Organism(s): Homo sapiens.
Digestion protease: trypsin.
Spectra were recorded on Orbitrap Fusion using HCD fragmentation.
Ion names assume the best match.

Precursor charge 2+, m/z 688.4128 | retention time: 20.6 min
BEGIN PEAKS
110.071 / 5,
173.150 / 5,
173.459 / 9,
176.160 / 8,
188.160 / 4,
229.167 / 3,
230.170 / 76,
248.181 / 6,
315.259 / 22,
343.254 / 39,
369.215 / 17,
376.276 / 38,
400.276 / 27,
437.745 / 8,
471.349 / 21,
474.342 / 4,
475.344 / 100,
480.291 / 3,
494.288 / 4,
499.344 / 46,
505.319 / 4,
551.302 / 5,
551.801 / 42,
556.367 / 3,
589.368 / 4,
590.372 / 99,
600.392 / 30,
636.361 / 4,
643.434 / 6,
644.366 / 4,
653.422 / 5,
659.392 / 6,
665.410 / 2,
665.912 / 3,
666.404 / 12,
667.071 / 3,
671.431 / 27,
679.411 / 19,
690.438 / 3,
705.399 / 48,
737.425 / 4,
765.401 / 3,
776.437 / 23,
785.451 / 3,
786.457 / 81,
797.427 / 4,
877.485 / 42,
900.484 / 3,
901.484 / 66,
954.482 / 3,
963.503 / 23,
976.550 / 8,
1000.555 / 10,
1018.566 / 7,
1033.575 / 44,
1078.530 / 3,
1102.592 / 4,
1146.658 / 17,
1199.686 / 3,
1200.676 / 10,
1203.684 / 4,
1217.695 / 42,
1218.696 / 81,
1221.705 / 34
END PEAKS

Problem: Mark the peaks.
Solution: 376.276 = y1 +K[+229.1629]; 475.344 = y2 +V; 590.372 = y3 +D; 705.399 = y4 +N[+0.9840]; 776.437 = y5 +A; 877.485 = y6 +T; 976.550 = y7 +V; 1033.575 = y8 +G; 343.254 = b1 +[+229.1629]-L; 400.276 = b2 +G; 499.344 = b3 +V; 600.392 = b4 +T; 671.431 = b5 +A; 786.457 = b6 +N[+0.9840]; 901.484 = b7 +D; 1000.555 = b8 +V; 653.422 = b5-H2O; 315.259 = a1; 471.349 = a3; 643.434 = a5; 679.411 = p-H2O^2; 230.170 = intact tag

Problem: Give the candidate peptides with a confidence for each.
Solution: [+229.1629]-LGVTAN[+0.9840]DVK[+229.1629] (near certain, 99%)

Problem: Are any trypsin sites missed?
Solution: None were missed.

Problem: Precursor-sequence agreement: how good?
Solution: The theoretical m/z is 688.4135, which gives an error of -1.0 ppm.